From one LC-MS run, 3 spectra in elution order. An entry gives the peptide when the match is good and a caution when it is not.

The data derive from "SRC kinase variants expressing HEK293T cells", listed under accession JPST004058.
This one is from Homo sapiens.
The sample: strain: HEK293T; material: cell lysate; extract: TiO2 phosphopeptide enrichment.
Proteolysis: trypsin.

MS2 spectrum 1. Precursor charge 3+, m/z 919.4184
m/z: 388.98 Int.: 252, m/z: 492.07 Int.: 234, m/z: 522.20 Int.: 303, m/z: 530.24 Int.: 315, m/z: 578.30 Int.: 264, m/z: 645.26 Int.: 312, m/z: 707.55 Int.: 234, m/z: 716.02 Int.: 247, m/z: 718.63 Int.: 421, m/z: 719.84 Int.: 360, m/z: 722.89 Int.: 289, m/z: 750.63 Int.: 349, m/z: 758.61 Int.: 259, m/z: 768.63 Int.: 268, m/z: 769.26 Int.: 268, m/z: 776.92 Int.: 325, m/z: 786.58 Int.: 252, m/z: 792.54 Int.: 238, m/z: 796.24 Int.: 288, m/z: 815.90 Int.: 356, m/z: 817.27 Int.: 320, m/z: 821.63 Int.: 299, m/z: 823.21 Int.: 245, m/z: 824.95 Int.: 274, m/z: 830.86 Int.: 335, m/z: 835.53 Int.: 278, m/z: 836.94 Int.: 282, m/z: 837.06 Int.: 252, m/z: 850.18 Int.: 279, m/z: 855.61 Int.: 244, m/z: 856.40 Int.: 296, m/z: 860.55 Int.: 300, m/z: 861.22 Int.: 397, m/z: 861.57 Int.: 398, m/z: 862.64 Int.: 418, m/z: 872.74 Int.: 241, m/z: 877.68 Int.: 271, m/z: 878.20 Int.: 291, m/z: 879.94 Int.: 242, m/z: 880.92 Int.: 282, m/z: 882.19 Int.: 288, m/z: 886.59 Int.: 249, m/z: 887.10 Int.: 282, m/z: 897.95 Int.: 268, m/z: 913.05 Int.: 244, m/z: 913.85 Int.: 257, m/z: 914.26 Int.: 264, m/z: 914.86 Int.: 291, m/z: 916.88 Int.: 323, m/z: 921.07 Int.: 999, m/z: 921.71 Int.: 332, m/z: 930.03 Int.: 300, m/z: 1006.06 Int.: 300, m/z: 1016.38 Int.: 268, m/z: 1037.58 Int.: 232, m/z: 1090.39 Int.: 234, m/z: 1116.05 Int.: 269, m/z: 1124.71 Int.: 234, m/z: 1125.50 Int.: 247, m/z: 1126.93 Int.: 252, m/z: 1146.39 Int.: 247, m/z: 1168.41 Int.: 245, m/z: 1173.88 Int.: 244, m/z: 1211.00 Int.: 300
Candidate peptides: no reliable match

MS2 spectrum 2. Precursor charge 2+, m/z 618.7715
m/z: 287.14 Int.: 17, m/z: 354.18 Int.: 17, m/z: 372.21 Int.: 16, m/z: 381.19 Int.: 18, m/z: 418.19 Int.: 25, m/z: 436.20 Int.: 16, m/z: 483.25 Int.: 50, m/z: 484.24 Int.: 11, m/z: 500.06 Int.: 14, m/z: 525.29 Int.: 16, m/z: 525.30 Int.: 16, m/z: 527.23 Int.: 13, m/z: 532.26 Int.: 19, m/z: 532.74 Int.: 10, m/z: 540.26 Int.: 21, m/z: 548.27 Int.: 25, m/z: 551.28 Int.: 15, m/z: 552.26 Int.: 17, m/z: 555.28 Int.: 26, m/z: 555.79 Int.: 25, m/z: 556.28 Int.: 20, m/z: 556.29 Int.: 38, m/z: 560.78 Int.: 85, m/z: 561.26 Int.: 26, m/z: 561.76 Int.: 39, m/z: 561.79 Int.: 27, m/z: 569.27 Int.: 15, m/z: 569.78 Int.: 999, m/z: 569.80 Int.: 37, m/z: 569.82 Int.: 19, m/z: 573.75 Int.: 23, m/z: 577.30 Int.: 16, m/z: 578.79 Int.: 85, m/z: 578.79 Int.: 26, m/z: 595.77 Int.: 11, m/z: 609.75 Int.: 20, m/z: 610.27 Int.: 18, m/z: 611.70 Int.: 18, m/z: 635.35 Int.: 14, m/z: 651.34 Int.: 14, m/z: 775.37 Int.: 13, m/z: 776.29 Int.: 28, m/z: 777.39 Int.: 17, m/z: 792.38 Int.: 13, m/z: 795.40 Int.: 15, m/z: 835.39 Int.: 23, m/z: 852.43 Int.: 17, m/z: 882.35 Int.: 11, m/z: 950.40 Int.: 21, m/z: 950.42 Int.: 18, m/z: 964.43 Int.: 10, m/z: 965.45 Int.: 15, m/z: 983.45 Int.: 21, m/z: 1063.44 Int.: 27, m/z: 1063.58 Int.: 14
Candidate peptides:
1) (ac)-MLGGSGS(ph)HGRR | 0.45
2) (ac)-MLGGS(ph)GSHGRR | 0.40
These differ only in where the modification sits.
From protein: Isoform 3 of Caldesmon (CALD1, Q05682-3) | Protein's organism: Homo sapiens
Explained peaks, taking the likeliest candidate: 287.14 is b2, 483.25 is y10-H3PO4^2+, 525.30 is y4, 527.23 is b6-H2O, 569.78 is precursor-H3PO4^2+, 609.75 is precursor-H2O^2+, 610.27 is precursor-NH3^2+, 651.34 is y6-H3PO4, 795.40 is y8-H3PO4, 852.43 is y9-H3PO4, 950.40 is y9, 964.43 is b10-H3PO4

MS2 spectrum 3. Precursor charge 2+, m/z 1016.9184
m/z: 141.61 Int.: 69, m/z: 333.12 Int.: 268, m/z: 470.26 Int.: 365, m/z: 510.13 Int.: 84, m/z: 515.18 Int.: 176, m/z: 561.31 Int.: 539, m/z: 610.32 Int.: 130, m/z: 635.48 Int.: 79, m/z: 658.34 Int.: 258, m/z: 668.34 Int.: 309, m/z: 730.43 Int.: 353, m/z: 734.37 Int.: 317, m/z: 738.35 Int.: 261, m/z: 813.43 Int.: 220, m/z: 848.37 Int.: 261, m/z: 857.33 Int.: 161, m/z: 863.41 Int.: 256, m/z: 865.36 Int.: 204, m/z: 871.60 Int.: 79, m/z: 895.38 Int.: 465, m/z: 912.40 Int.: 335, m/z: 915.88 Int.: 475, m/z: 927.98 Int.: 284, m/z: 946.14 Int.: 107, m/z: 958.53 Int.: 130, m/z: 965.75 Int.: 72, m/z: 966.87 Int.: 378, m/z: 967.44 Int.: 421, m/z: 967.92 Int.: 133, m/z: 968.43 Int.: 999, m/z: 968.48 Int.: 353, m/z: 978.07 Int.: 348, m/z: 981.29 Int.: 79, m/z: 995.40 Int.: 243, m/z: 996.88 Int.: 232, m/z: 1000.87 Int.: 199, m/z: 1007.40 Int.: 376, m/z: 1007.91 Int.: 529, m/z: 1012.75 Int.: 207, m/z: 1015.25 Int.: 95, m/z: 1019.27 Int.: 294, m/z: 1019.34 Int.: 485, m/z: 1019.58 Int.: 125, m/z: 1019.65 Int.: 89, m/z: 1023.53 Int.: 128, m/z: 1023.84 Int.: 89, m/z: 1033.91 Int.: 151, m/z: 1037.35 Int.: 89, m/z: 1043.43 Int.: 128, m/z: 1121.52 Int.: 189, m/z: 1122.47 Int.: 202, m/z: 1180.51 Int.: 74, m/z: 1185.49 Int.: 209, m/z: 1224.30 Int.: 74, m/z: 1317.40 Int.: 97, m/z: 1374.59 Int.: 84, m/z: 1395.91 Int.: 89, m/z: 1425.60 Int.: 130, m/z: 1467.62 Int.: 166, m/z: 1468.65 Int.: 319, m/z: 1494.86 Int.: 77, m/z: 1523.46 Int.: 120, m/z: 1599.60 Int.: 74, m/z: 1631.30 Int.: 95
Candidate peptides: unknown